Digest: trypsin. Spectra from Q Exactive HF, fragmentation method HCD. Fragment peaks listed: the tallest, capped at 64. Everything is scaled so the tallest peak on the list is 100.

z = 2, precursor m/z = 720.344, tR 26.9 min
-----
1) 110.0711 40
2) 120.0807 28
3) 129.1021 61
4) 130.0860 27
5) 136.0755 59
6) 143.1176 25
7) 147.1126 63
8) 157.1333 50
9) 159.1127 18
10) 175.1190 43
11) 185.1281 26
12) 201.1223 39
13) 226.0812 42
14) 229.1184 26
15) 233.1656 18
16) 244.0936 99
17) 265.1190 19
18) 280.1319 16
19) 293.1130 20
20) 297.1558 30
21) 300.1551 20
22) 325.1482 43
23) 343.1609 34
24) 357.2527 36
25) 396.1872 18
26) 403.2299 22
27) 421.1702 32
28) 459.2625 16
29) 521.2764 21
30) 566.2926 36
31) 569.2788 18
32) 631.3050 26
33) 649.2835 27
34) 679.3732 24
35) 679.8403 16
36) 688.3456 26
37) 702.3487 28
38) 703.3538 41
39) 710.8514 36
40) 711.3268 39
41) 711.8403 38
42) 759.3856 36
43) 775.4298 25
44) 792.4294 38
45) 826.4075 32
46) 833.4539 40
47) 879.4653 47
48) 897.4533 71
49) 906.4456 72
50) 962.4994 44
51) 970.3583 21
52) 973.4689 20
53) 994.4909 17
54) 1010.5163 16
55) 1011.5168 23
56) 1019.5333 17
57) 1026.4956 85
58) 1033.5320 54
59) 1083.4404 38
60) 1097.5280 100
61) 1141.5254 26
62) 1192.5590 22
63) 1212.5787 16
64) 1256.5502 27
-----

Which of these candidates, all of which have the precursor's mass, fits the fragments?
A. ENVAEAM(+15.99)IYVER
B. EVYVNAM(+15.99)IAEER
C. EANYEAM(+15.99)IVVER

(A)

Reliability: secure
Peak labels:
y1	175.1190
y3	403.2299
y4	566.2926
y5	679.3732
y6	826.4075
y7	897.4533
y8	1026.4956
y9	1097.5280
b2	244.0936
b3	343.1609
y7-CH4SO	833.4539
y8-CH4SO	962.4994
y9-CH4SO	1033.5320
b2-H2O	226.0812
b3-H2O	325.1482
b4-H2O	396.1872
parent-CH4SO^2+	688.3456
parent-NH3^2+	711.8403
internal VAE	300.1551
imm Y	136.0755